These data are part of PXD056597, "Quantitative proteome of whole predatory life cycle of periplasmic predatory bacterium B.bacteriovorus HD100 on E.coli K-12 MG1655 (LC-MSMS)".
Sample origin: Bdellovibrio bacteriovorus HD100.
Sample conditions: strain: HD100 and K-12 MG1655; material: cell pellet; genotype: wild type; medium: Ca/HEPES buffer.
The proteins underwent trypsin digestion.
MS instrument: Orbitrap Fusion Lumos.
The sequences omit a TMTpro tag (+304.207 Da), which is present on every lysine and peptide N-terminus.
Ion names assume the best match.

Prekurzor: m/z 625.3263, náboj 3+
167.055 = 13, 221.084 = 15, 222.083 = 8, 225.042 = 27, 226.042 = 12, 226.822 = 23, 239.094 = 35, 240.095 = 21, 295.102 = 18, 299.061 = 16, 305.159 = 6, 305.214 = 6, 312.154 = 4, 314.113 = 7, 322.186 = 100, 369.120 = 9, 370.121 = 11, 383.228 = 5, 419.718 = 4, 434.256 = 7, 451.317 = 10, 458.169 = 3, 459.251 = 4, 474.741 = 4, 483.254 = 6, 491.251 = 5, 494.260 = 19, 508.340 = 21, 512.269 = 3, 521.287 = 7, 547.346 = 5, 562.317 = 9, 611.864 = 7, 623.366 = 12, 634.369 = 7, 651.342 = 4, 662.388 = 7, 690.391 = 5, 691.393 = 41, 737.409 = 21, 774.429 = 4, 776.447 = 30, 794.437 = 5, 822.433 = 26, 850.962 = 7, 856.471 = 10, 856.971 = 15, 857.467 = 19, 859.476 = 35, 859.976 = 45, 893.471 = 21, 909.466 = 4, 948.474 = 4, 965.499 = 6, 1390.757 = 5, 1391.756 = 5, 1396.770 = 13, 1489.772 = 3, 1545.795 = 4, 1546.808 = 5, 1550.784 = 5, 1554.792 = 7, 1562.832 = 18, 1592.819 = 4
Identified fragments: 451.317 y1 +K | 508.340 y2 +G | 623.366 y3 +D | 737.409 y4 +N | 491.251 y6++ +PM(ox) | 521.287 b2 +SE | 634.369 b3 +L | 691.393 b4 +G | 822.433 b5 +M | 893.471 b6 +A | 459.251 y6-CH4SO++ | 794.437 a5 | 305.214 intact tag
Top candidate: SELGMAPM(ox)NDGK
Est. probability: 60%
Next best: SELGM(ox)APMNDGK, probability 40%
Positional isomers that this scan does not fully resolve.
Protein: Ribosome-recycling factor (frr, P61302); Location: 86-97